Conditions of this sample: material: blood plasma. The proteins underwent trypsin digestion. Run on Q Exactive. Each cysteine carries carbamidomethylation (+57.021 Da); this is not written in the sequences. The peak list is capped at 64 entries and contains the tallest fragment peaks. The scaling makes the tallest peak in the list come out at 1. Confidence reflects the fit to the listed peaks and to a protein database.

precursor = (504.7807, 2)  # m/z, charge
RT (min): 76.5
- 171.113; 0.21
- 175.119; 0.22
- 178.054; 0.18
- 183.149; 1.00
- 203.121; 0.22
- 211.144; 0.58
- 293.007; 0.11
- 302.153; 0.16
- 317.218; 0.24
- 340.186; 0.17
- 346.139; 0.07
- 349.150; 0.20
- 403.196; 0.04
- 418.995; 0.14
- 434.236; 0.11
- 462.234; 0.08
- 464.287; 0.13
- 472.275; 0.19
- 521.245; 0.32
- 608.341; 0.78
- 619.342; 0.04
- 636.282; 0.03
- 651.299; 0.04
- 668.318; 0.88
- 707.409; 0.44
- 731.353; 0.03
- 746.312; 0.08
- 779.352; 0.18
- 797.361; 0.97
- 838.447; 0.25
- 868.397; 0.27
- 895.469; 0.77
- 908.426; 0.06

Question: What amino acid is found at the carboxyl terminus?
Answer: Residue: lysine (K).

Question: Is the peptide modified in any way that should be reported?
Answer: No reportable modification.

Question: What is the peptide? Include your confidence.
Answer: IGMVSGFGIK
Chance of being right: 0.99
Alternatives: none found

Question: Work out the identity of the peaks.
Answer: 171.113 -> b2 | 302.153 -> b3 | 317.218 -> y3 | 349.150 -> internal SGFG | 464.287 -> y4 | 608.341 -> y6 | 707.409 -> y7 | 731.353 -> b8-18 | 838.447 -> y8 | 895.469 -> y9

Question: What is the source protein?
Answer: complement subcomponent C1r (c1r, A0ABM3DC40), residues 583 to 592.

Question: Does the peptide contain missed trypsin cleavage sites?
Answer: Missed sites: 0.

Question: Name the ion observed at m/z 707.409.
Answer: Ion y7 is the peak at m/z 707.409: the last 7 residues (VSGFGIK), charge 1+.

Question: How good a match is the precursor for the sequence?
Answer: Against the calculated m/z of 504.7810, the error is -0.5 ppm.